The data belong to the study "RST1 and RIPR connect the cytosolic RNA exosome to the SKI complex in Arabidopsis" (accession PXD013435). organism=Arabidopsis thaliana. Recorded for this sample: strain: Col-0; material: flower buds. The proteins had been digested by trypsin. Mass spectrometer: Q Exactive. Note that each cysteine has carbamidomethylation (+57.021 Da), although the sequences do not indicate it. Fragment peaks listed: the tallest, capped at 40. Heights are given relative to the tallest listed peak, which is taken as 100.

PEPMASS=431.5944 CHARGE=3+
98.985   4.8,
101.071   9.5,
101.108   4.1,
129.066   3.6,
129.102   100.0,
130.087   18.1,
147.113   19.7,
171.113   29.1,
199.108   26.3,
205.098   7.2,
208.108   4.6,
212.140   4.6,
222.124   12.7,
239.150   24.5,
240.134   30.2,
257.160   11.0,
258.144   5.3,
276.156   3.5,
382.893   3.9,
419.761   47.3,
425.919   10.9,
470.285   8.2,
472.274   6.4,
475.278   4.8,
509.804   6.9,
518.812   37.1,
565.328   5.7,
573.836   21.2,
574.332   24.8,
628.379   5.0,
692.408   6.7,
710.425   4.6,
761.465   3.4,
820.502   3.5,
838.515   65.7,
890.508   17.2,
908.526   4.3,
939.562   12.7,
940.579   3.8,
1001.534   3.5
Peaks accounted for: 147.113 y1, 276.156 y2, 472.274 y4, 628.379 y5, 838.515 y7, 419.761 y7^2, 939.562 y8, 470.285 y8^2, 518.812 y9^2, 257.160 b2, 573.836 b10^2, 129.102 y1-H2O, 130.087 y1-NH3, 258.144 y2-H2O, 820.502 y7-H2O, 509.804 y9-H2O^2, 574.332 y10-NH3^2, 239.150 b2-H2O, 240.134 b2-NH3, 565.328 b10-NH3^2, 101.108 a1, 425.919 p-NH3^3, 171.113 int(PT-CO), 199.108 int(PT), 692.408 int(PLRPVE), 101.071 imm. Q
Assignment: KQPTPLRPVEK
Conf.: 0.99
Elemental formula: C58H101N17O16; Theoretical neutral mass: 1291.7612 Da; Mass error: +0.1 ppm; Share of listed intensity explained: 87%; Cleavages seen: 7 of 10; Precursor neutral mass: 1291.761 Da; Stretches of unproven order: K1-Q2, P5-L6, P8-V9